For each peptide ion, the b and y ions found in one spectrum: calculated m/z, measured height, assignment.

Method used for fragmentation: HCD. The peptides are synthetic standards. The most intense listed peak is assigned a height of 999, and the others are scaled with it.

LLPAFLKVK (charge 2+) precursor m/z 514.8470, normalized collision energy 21
147.113 / 5 y1, 227.175 / 144 b2, 246.181 / 4 y2, 324.228 / 1 b3,
374.276 / 3 y3, 395.265 / 1 b4, 401.763 / 999 y7^2, 458.305 / 17 y8^2,
487.360 / 4 y4, 542.334 / 2 b5, 634.429 / 14 y5, 655.418 / 2 b6,
705.466 / 11 y6, 783.513 / 1 b7, 802.519 / 311 y7, 882.581 / 4 b8,
915.603 / 1 y8

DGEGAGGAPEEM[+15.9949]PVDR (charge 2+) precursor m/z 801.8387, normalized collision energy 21
175.119 / 31 y1, 290.146 / 55 y2, 302.098 / 20 b3, 359.120 / 34 b4,
430.157 / 121 b5, 486.267 / 223 y4, 487.178 / 46 b6, 494.724 / 39 y8^2,
544.200 / 68 b7, 615.237 / 424 b8, 622.782 / 42 y12^2, 633.302 / 61 y5,
651.293 / 109 y13^2, 715.814 / 34 y14^2, 744.325 / 25 y15^2, 970.375 / 42 b11,
988.440 / 999 y8, 1059.478 / 71 y9, 1116.499 / 116 y10, 1117.410 / 92 b12,
1173.521 / 253 y11

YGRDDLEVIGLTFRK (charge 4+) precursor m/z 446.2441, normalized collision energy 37
147.113 / 184 y1, 276.169 / 83 y4^2, 304.127 / 92 b5^2, 332.711 / 39 y5^2,
361.221 / 87 y6^2, 377.193 / 40 b3, 417.763 / 80 y7^2, 450.282 / 147 y3,
492.220 / 55 b4, 531.819 / 37 y9^2, 551.330 / 545 y4, 607.247 / 648 b5,
664.414 / 129 y5, 720.331 / 211 b6, 721.436 / 999 y6, 834.520 / 215 y7,
849.374 / 371 b7, 948.442 / 78 b8